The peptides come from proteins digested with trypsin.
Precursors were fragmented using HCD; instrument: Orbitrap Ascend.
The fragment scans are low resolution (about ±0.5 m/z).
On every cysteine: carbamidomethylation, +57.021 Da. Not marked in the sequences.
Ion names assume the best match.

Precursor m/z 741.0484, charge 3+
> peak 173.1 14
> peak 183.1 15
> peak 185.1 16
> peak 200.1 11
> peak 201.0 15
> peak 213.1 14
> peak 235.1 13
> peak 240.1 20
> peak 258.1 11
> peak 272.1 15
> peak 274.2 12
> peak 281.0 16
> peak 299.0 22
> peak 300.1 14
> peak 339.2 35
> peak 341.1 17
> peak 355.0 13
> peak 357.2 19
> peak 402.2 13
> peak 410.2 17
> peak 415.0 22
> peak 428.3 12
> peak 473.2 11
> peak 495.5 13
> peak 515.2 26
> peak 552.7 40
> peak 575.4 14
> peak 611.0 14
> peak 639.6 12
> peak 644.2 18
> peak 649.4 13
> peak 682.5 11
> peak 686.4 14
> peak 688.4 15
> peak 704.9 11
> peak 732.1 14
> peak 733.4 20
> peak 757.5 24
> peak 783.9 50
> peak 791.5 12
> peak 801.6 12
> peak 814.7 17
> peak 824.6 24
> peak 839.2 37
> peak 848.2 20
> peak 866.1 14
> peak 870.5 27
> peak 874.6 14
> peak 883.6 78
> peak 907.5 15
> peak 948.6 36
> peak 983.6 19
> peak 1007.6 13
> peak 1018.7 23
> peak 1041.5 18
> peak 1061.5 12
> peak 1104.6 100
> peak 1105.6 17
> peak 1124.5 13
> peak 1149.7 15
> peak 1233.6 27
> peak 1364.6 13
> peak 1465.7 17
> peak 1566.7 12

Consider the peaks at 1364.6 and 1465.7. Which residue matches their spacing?
They sit 101.1 apart, and that matches threonine (T) (residue mass 101.0).

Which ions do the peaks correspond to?
ion	m/z
y1	185.1
y4++	258.1
b4-H2O	339.2
b4	357.2
a5	428.3
y4	515.2
y9++	552.7
y5	644.2
y6	757.5
y13++	783.9
y14++	848.2
y7	870.5
y15-H2O++	874.6
y15++	883.6
y17++	983.6
y8	1007.6
y19++	1061.5
y9	1104.6
y9 iso1	1105.6
y10	1233.6
y11	1364.6
y12	1465.7
y13	1566.7

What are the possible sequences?
VGVTVAQTTMEPHLLEACVR(+10), almost certain

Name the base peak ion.
m/z 1104.6 is y9: the last 9 residues (PHLLEACVR), charge 1+.

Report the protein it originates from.
Glutamine--tRNA ligase (QARS1, P47897), residues 539 to 558.